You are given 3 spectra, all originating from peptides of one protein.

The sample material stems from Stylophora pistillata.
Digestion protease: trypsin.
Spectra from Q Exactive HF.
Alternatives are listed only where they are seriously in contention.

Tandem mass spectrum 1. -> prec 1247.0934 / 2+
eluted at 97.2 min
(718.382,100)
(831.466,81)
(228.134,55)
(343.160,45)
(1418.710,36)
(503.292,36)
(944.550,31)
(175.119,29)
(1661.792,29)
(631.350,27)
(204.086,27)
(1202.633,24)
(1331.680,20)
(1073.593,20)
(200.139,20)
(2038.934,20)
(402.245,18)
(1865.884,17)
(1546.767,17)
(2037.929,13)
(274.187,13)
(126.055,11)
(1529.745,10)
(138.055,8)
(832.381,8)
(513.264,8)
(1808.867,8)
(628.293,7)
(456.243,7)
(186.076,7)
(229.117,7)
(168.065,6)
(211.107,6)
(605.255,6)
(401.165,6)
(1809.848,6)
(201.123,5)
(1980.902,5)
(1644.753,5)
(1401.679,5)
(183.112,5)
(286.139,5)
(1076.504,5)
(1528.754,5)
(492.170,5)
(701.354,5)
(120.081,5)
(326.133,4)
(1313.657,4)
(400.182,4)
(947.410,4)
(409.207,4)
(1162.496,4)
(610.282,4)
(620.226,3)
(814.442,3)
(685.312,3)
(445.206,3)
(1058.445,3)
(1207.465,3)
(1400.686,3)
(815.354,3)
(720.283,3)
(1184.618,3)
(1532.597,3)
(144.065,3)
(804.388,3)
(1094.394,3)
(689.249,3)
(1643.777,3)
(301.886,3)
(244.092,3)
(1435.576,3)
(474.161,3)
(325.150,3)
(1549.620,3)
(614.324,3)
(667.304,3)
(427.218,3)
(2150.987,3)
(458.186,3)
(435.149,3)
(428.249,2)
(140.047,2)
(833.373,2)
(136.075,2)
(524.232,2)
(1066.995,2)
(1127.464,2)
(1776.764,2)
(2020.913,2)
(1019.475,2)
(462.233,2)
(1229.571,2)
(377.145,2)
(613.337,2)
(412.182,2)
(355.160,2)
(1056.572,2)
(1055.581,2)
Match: NLDLGDGFDQSEEEILSQTQVR (99%)
Peak identities: 120.081 = immonium F | 175.119 = y1 | 183.112 = internal LS-H2O | 200.139 = a2 | 201.123 = internal LS | 211.107 = b2-NH3 | 228.134 = b2 | 229.117 = internal LD | 244.092 = internal DQ | 274.187 = y2 | 286.139 = internal DLG | 325.150 = b3-H2O | 326.133 = b3-NH3 | 343.160 = b3 | 377.145 = internal GDGF | 401.165 = internal DLGD | 402.245 = y3 | 428.249 = a4 | 435.149 = internal DGFD | 445.206 = internal SQTQ | 456.243 = b4 | 503.292 = y4 | 513.264 = b5 | 610.282 = b6-H2O | 613.337 = y5-H2O | 614.324 = y5-NH3 | 628.293 = b6 | 631.350 = y5 | 667.304 = b7-H2O | 685.312 = b7 | 701.354 = y6-NH3 | 718.382 = y6 | 804.388 = a8 | 814.442 = y7-NH3 | 815.354 = b8-NH3 | 831.466 = y7 | 832.381 = b8 | 944.550 = y8 | 947.410 = b9 | 1019.475 = y18++ | 1055.581 = y9-H2O | 1056.572 = y9-NH3 | 1058.445 = b10-NH3 | 1066.995 = y19-H2O++ | 1073.593 = y9 | 1162.496 = b11 | 1184.618 = y10-H2O | 1202.633 = y10 | 1313.657 = y11-H2O | 1331.680 = y11 | 1400.686 = y12-H2O | 1401.679 = y12-NH3 | 1418.710 = y12 | 1528.754 = y13-H2O | 1529.745 = y13-NH3 | 1532.597 = b14-NH3 | 1546.767 = y13 | 1549.620 = b14 | 1643.777 = y14-H2O | 1644.753 = y14-NH3 | 1661.792 = y14 | 1808.867 = y15 | 1865.884 = y16 | 1980.902 = y17 | 2020.913 = y18-NH3 | 2037.929 = y18 | 2038.934 = y18 iso1

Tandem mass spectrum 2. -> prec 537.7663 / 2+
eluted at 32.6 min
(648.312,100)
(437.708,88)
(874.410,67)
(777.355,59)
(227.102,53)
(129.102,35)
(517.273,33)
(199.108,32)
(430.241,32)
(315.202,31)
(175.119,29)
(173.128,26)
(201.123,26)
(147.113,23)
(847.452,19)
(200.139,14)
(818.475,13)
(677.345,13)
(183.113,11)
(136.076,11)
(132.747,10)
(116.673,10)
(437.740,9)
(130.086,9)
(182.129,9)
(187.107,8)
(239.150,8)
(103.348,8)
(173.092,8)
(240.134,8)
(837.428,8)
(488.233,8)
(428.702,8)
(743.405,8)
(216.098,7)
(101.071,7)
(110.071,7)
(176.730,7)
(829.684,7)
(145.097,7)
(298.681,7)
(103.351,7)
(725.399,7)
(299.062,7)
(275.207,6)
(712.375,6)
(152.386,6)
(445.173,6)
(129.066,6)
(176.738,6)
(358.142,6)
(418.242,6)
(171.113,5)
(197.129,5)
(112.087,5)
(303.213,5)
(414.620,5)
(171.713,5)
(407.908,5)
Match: VTPEMSPSAR (99%)
Peak identities: 112.087 = immonium R-NH3 | 171.113 = internal TP-CO | 173.128 = a2 | 175.119 = y1 | 183.113 = b2-H2O | 199.108 = internal TP | 201.123 = b2 | 227.102 = internal PE | 358.142 = internal PEM | 428.702 = y8-H2O++ | 430.241 = y4 | 437.708 = y8++ | 445.173 = internal PEMS | 488.233 = y9++ | 517.273 = y5 | 648.312 = y6 | 777.355 = y7 | 874.410 = y8

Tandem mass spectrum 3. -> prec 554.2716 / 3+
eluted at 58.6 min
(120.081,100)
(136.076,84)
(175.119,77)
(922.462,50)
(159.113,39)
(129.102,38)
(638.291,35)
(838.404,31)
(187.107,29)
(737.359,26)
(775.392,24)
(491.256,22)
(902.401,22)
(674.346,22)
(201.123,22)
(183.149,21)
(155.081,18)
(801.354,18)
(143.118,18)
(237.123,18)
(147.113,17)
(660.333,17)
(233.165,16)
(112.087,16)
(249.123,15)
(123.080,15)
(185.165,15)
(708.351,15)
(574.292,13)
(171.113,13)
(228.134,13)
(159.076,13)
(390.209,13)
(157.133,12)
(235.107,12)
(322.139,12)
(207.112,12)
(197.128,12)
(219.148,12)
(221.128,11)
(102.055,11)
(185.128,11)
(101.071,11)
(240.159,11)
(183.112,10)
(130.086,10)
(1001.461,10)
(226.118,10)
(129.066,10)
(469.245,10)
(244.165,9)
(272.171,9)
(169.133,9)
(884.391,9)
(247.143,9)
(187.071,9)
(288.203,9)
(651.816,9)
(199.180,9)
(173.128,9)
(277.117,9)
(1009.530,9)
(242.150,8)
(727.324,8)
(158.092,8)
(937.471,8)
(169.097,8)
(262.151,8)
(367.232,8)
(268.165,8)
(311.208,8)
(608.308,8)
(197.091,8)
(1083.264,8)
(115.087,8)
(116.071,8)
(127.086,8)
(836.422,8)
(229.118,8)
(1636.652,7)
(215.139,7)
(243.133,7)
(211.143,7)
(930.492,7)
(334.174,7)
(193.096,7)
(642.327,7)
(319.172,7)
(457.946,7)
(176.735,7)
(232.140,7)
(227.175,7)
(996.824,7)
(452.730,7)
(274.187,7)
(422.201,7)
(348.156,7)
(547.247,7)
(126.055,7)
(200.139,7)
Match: TGYAGPIVTYM(ox)TSQR (99%)
Peak identities: 101.071 = immonium Q | 112.087 = immonium R-NH3 | 136.076 = immonium Y | 158.092 = y1-NH3 | 159.076 = b2 | 175.119 = y1 | 226.118 = internal AGP | 237.123 = y4-H2O++ | 268.165 = internal GPI | 322.139 = b3 | 367.232 = internal GPIV | 390.209 = y3 | 491.256 = y4 | 547.247 = b6 | 574.292 = y5-CH4SO | 638.291 = y5 | 642.327 = b7-H2O | 660.333 = b7 | 737.359 = y6-CH4SO | 801.354 = y6 | 838.404 = y7-CH4SO | 884.391 = y7-H2O | 902.401 = y7 | 937.471 = y8-CH4SO | 1001.461 = y8

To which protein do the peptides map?
C3/C5 convertase (C3, A0A2B4SDG2).